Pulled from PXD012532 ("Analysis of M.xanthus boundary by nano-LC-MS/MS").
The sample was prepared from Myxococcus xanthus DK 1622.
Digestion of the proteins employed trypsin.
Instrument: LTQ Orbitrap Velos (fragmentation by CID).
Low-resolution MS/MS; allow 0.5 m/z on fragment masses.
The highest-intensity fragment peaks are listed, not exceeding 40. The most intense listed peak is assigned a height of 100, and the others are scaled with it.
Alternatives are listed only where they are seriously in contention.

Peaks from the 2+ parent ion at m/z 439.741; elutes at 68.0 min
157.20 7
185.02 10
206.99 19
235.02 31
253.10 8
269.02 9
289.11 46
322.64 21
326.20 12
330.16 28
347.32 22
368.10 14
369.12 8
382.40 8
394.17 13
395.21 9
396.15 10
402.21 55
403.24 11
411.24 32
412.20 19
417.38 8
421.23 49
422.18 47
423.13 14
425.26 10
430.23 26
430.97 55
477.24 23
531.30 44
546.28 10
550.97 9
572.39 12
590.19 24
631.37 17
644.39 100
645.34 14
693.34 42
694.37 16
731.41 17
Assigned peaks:
  289.11 y3 +GGR
  402.21 y4 +L
  531.30 y5 +E
  644.39 y6 +L
  322.64 y6^2
  731.41 y7 +S
  235.02 b2 +FS
  477.24 b4 +LE
  590.19 b5 +L
  157.20 y1-18
  330.16 b3-18
  572.39 b5-18
  430.97 prec-18^2
  403.24 y4 M+1
  645.34 y6 M+1
Suggested sequence: FSLELGGR 0.99
Mods: none
Chemical formula: C39H63N11O12
Calculated mass: 877.4658 Da
Backbone bonds with an ion: 5 of 7
Protein match: Outer membrane protein beta-barrel domain-containing protein (MXAN_5809, Q1D077)
Organism: Myxococcus xanthus